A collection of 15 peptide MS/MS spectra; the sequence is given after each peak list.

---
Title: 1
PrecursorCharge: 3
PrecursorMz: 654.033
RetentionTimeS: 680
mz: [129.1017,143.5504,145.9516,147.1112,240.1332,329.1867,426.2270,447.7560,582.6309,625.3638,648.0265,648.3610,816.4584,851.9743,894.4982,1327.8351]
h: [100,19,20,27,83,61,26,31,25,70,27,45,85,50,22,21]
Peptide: EKAPAEKPSKPTAPPGVQK
How sure: fairly high
Order not shown by the fragments: E1-K2, A5-K10, P11-A13, P14-Q18
Labelled peaks: y1-H2O (129.1017), y1 (147.1112), b2-H2O (240.1332), b3 (329.1867), b4 (426.2270), y9++ (447.7560), y6 (625.3638), prec-H2O+++ (648.0265), prec-NH3+++ (648.3610), y16++ (816.4584), y17++ (851.9743), y9 (894.4982)

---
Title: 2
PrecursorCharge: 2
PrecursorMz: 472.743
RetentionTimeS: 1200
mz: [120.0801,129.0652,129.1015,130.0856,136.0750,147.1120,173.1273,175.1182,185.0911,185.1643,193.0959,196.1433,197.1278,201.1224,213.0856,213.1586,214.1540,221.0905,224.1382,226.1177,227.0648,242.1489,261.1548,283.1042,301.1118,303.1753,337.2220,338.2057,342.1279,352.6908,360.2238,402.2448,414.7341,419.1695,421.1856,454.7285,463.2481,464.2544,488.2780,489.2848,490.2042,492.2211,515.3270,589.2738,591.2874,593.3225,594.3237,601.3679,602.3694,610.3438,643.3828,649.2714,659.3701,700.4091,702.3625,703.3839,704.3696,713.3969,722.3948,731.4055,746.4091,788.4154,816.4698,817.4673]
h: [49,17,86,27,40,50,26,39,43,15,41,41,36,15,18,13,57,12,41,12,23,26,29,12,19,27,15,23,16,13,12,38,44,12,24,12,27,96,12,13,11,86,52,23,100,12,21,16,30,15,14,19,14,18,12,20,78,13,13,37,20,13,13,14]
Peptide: (+42.01)-SDGQLVQR
How sure: fairly high
Order not shown by the fragments: S1-D2
Labelled peaks: y1 (175.1182), b2-H2O (227.0648), y2 (303.1753), y3 (402.2448), y4 (515.3270), y5 (643.3828), y6 (700.4091)

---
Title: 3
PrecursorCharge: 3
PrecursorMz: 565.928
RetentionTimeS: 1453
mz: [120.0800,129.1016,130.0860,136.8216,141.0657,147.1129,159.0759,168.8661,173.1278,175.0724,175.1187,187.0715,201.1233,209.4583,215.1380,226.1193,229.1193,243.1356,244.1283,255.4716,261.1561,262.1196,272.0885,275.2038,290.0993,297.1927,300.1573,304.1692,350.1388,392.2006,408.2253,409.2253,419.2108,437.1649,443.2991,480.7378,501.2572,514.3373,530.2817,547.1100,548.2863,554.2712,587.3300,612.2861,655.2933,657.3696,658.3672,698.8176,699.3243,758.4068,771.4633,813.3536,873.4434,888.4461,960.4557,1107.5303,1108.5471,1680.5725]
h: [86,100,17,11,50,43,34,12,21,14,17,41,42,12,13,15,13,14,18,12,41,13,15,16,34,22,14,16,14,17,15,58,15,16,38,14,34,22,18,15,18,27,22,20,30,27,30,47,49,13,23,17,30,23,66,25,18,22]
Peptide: ADLSSDFSDDEAPAKK
How sure: high
Order not shown by the fragments: A1-D2, S5-D6, D10-E11, P13-A14
Labelled peaks: F immonium (120.0800), y1-H2O (129.1016), y1-NH3 (130.0860), y1 (147.1129), a2 (159.0759), b2 (187.0715), int SSD-H2O (272.0885), y2 (275.2038), int SSD (290.0993), int PAK (297.1927), b3 (300.1573), int SDF (350.1388), int SSDF (437.1649), y4 (443.2991), y9++ (480.7378), y5 (514.3373), y10++ (554.2712), y12++ (655.2933), y13++ (698.8176), y13++ 13C (699.3243), y7 (758.4068), y8 (873.4434), y9 (960.4557), y10 (1107.5303)

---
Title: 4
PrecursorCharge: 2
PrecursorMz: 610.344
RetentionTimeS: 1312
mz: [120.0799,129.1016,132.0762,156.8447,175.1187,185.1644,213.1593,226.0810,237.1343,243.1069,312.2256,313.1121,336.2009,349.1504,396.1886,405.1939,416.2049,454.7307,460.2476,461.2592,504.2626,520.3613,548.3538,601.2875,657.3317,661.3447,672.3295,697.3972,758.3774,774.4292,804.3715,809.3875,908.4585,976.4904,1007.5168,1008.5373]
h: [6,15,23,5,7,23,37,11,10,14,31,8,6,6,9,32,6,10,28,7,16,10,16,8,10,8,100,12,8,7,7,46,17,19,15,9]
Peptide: LVVVHPDTSPR
How sure: high
Order not shown by the fragments: L1-V2, P6-D7, T8-P10
Labelled peaks: y1 (175.1187), a2 (185.1644), b2 (213.1593), int VH (237.1343), b3 (312.2256), int VVH (336.2009), y7-H2O++ (396.1886), y7++ (405.1939), y8++ (454.7307), y4 (460.2476), y9++ (504.2626), a5 (520.3613), b5 (548.3538), y6 (672.3295), y7 (809.3875), y8 (908.4585), y9 (1007.5168)

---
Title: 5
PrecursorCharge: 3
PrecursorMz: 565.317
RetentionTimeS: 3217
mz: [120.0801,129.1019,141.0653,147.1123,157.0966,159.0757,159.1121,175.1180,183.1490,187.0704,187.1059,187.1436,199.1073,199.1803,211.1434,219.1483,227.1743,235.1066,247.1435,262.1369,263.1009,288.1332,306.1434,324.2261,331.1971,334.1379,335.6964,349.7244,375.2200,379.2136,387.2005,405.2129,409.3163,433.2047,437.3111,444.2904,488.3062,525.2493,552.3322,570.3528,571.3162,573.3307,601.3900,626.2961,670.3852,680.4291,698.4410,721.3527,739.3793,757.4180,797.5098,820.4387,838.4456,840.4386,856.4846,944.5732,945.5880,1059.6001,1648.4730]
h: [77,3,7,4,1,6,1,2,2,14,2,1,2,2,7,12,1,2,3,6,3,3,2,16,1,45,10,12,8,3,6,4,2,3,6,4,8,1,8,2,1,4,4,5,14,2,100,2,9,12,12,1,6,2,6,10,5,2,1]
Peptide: TPC(+57.02)PGILVVSPEGVLR
How sure: high
Order not shown by the fragments: T1-P2, C3-I6, G13-L15
Labelled peaks: y1 (175.1180), b2 (199.1073), y6++ (335.6964), y7++ (379.2136), y4 (444.2904), y5 (573.3307), b6 (626.2961), y6 (670.3852), b7 (739.3793), y7 (757.4180), b8-H2O (820.4387), b8 (838.4456), y8 (856.4846)

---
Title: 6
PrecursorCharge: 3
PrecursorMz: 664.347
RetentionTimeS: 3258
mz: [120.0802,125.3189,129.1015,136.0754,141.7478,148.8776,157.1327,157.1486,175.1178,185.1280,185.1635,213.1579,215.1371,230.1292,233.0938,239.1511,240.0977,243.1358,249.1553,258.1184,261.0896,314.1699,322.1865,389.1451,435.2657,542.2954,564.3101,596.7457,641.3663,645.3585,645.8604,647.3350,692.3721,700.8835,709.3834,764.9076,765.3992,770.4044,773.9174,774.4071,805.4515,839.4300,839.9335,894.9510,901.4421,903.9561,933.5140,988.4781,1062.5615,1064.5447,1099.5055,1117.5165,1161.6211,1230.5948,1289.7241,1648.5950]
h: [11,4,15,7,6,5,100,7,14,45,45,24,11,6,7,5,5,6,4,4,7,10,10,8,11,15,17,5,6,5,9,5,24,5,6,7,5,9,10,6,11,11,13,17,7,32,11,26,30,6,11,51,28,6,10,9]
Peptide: AIEMEQKVEQLQEIFR
How sure: high
Order not shown by the fragments: A1-I2
Labelled peaks: F immonium (120.0802), a2 (157.1327), y1 (175.1178), b2 (185.1280), int EM-CO (233.0938), int EM (261.0896), b3 (314.1699), y2 (322.1865), int MEQ (389.1451), y3 (435.2657), y4 (564.3101), y10++ (645.3585), y5 (692.3721), y11-NH3++ (700.8835), y11++ (709.3834), y12-H2O++ (764.9076), y12-NH3++ (765.3992), y12++ (773.9174), y6 (805.4515), y13++ (839.4300), y13++ 13C (839.9335), y14-H2O++ (894.9510), y14++ (903.9561), y7 (933.5140), y8 (1062.5615), y9 (1161.6211), y10 (1289.7241)

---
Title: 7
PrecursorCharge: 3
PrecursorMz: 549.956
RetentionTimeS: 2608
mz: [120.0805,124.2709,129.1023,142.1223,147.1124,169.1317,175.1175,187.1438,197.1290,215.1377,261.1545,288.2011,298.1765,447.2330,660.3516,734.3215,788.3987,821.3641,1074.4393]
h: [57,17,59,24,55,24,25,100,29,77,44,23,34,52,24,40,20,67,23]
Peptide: LTTLLGNM(+15.99)QNVWNK
How sure: fairly high
Order not shown by the fragments: L1-T2, T3-M8, Q9-V11
Labelled peaks: y1-H2O (129.1023), y1 (147.1124), a2 (187.1438), b2-H2O (197.1290), b2 (215.1377), y2 (261.1545), b3-H2O (298.1765), y3 (447.2330), y6 (788.3987)

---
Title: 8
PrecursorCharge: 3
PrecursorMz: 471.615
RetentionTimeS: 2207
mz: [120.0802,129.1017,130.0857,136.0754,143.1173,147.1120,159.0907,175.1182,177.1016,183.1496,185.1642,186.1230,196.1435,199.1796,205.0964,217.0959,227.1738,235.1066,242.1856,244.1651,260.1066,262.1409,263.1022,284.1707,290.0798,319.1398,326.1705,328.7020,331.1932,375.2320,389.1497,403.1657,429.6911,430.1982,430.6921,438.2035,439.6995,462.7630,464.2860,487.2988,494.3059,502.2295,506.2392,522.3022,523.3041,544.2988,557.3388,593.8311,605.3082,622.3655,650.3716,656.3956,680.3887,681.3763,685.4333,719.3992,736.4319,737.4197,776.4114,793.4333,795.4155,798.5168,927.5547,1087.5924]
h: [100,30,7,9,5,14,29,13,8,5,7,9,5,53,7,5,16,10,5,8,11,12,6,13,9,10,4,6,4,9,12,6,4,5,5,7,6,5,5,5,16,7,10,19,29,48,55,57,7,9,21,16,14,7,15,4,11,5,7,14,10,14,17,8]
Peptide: IIVC(+57.02)ELKPTLAR
How sure: high
Order not shown by the fragments: P8-A11
Labelled peaks: y1 (175.1182), a2 (199.1796), b2 (227.1738), int VC(+57.02)E (389.1497), int C(+57.02)EL (403.1657), y8++ (464.2860), int IVC(+57.02)E (502.2295), y9++ (544.2988), y5 (557.3388), y10++ (593.8311), y11++ (650.3716), y6 (685.4333), y7 (798.5168), y8 (927.5547), y9 (1087.5924)

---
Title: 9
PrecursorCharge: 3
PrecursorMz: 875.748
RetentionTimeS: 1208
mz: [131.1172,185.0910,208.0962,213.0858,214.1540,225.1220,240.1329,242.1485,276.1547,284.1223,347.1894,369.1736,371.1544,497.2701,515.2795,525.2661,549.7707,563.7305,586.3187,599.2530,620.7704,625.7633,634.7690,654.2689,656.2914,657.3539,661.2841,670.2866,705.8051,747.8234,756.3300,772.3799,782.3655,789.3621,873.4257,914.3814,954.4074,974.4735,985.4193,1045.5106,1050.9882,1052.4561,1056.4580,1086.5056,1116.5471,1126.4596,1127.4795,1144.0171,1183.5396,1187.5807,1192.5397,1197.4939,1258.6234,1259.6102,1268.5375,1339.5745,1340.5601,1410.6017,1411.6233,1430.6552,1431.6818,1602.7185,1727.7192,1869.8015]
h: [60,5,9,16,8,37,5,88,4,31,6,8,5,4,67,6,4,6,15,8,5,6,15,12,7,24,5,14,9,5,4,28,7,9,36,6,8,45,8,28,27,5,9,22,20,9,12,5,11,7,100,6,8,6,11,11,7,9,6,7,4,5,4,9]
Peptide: LQPDAPSGEKGDGDAAAATTDAAPAAEK
How sure: high
Order not shown by the fragments: L1-Q2, P6-K10, G11-D12, G13-D14, P24-A25, E27-K28
Labelled peaks: int PS (185.0910), int PD (213.0858), a2 (214.1540), b2-NH3 (225.1220), int AAP (240.1329), b2 (242.1485), y2 (276.1547), int PDA (284.1223), y3 (347.1894), int PAAE (369.1736), int DAPS (371.1544), y5-H2O (497.2701), y5 (515.2795), b5 (525.2661), y12-H2O++ (549.7707), y6 (586.3187), y7 (657.3539), y8 (772.3799), y9 (873.4257), y10 (974.4735), y11 (1045.5106), y23++ (1050.9882), y24++ (1086.5056), y12 (1116.5471), y25++ (1144.0171), y26-H2O++ (1183.5396), y13 (1187.5807), y26++ (1192.5397), y14 (1258.6234), y16 (1430.6552), y18 (1602.7185)

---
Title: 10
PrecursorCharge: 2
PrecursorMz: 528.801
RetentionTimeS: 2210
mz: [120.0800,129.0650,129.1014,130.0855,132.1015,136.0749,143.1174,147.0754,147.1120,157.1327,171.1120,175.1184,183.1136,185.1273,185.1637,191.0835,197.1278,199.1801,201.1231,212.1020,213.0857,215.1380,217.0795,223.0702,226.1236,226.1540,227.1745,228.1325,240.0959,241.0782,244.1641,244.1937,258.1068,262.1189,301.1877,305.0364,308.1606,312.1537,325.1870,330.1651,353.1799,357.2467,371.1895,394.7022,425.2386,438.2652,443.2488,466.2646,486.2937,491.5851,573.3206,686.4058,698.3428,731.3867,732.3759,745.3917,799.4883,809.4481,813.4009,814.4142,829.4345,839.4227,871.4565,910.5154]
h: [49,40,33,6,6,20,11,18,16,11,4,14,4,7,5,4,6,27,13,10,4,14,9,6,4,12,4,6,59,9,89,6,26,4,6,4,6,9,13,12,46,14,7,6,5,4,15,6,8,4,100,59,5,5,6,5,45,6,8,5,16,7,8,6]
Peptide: EQLISELPK
How sure: high
Order not shown by the fragments: E1-Q2
Labelled peaks: y1-H2O (129.1014), y1-NH3 (130.0855), y1 (147.1120), int IS-H2O (183.1136), int LI-CO (199.1801), int IS (201.1231), int SE (217.0795), y2-H2O (226.1540), int LI (227.1745), b2-H2O (240.0959), b2-NH3 (241.0782), y2 (244.1641), b2 (258.1068), int ISE-H2O (312.1537), int ISE (330.1651), b3-H2O (353.1799), y3 (357.2467), b3 (371.1895), int LISE (443.2488), b4-H2O (466.2646), y4 (486.2937), y5 (573.3206), y6 (686.4058), y7 (799.4883), y8-NH3 (910.5154)

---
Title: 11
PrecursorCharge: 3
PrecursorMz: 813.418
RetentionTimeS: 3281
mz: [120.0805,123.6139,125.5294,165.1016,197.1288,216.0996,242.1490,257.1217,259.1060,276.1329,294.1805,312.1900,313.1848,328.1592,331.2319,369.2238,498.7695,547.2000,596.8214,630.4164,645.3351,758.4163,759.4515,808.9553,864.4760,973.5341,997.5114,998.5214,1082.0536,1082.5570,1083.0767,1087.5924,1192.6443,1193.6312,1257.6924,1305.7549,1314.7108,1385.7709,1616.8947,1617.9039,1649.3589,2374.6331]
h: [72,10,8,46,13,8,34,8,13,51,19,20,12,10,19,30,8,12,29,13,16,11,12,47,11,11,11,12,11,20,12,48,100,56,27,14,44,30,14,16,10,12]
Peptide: FQSSDEQPLTIPVTHIFEPPR
How sure: fairly high
Order not shown by the fragments: F1-Q2, S3-Q7, P8-I11, P12-V13, T14-H15, F17-E18, P19-R21
Labelled peaks: F immonium (120.0805), int PV (197.1288), b2-NH3 (259.1060), b2 (276.1329), int PLT-H2O (294.1805), int PLT (312.1900), y3 (369.2238), y8++ (498.7695), y10++ (596.8214), y5 (645.3351), y6 (758.4163), y14++ (808.9553), y15-NH3++ (864.4760), y19++ (1082.0536), y19++ 13C (1082.5570), y10 (1192.6443), y14 (1616.8947), y14 13C (1617.9039)

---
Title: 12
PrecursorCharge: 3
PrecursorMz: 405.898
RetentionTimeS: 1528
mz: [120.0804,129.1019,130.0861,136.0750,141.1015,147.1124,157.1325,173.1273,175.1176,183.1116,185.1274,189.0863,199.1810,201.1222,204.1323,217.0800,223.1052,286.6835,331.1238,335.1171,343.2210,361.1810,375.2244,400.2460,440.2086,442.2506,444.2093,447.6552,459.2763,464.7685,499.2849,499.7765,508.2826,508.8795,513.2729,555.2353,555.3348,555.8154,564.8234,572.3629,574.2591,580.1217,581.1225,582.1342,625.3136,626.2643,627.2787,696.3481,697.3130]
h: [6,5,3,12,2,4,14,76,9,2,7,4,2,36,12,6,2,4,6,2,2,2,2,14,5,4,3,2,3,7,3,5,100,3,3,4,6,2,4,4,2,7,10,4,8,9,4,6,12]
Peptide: SLSENIIAGRR
How sure: high
Order not shown by the fragments: A8-R10
Labelled peaks: int IA-CO (157.1325), a2 (173.1273), y1 (175.1176), b2-H2O (183.1116), int IA (185.1274), int SE-CO (189.0863), b2 (201.1222), int SE (217.0800), y5++ (286.6835), int SEN (331.1238), y6++ (343.2210), y7++ (400.2460), y4-NH3 (442.2506), int LSEN (444.2093), y4 (459.2763), y8++ (464.7685), y9++ (508.2826), y5-NH3 (555.3348), y10-H2O++ (555.8154), y10++ (564.8234), y5 (572.3629)

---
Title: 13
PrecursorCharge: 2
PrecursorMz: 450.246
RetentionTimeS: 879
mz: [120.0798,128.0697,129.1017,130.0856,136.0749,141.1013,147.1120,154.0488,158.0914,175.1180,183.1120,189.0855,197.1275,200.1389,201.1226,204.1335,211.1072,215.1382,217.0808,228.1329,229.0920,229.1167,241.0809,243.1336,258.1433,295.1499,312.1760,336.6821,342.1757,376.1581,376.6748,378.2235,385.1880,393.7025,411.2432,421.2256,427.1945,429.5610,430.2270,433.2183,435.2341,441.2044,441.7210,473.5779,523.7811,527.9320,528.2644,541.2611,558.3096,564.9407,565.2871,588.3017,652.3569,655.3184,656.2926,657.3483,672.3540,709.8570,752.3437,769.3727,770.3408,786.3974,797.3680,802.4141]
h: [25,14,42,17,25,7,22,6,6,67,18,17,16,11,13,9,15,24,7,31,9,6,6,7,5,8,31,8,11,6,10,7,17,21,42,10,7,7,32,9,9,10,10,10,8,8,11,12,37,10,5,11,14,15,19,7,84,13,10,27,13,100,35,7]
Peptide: INNFVHR
How sure: high
Order not shown by the fragments: none
Labelled peaks: F immonium (120.0798), y1-NH3 (158.0914), y1 (175.1180), a2 (200.1389), b2-NH3 (211.1072), b2 (228.1329), int NN (229.0920), y2-NH3 (295.1499), y2 (312.1760), y5++ (336.6821), b3 (342.1757), int NNF (376.1581), y6-NH3++ (385.1880), y6++ (393.7025), y3 (411.2432), y4 (558.3096), y5 (672.3540), y6-NH3 (769.3727), y6 (786.3974)

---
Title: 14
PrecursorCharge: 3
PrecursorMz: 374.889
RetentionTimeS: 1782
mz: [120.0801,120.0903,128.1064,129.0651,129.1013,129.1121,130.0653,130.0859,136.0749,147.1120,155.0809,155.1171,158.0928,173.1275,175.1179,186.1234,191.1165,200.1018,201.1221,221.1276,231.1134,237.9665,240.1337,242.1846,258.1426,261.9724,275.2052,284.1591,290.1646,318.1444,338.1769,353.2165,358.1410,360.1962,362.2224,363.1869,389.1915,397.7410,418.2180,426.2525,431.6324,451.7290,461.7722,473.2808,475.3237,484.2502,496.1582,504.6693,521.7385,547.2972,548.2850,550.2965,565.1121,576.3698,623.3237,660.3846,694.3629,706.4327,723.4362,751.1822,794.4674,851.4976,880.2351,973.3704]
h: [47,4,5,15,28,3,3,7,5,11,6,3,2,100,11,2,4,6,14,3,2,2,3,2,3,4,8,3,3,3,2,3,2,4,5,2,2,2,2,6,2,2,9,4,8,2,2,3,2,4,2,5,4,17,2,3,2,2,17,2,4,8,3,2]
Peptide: SIAGAFTSIKK
How sure: high
Order not shown by the fragments: S1-I2, S8-I9
Labelled peaks: F immonium (120.0801), int AG (129.0651), y1-H2O (129.1013), y1-NH3 (130.0859), y1 (147.1120), a2 (173.1275), int AGA (200.1018), b2 (201.1221), int IK (242.1846), y2 (275.2052), y6-H2O++ (353.2165), y6++ (362.2224), y7++ (397.7410), y8++ (426.2525), y9++ (461.7722), y4 (475.3237), y5 (576.3698), y6 (723.4362), y7 (794.4674), y8 (851.4976)

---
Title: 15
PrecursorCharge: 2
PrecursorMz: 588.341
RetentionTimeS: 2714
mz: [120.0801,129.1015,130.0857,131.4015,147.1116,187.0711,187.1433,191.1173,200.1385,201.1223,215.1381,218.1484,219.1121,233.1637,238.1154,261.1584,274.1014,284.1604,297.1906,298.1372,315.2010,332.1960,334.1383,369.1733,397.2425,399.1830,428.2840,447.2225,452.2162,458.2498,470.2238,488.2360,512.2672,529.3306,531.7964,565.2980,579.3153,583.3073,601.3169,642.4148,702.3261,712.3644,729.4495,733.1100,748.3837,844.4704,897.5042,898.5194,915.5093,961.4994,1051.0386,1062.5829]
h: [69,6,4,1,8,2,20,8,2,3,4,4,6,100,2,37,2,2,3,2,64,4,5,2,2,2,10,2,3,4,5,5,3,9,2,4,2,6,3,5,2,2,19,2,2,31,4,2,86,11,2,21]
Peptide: LFADSLTLPAK
How sure: fairly high
Order not shown by the fragments: none
Labelled peaks: F immonium (120.0801), y1-H2O (129.1015), y1-NH3 (130.0857), y1 (147.1116), int AD (187.0711), int LT-CO (187.1433), int FA-CO (191.1173), y2-H2O (200.1385), y2-NH3 (201.1223), int LT (215.1381), y2 (218.1484), int FA (219.1121), a2 (233.1637), b2 (261.1584), int ADS (274.1014), y3-H2O (297.1906), y3 (315.2010), b3 (332.1960), int FAD (334.1383), y4 (428.2840), b4 (447.2225), y5 (529.3306), y10++ (531.7964), y6 (642.4148), y7 (729.4495), b7 (748.3837), y8 (844.4704), y9-H2O (897.5042), y9 (915.5093), y10 (1062.5829)

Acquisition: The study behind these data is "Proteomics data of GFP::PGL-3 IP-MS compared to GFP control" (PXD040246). Sample organism: Caenorhabditis elegans. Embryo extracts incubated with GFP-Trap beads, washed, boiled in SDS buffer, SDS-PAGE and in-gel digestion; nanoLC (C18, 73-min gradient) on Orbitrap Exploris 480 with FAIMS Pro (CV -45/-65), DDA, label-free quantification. Recorded for this sample: material: embryos; treatment: heat stress (26 °C); extract: GFP-Trap immunoprecipitation. Digestion protease: trypsin. Fragmentation by HCD; spectra measured on Orbitrap Exploris 480.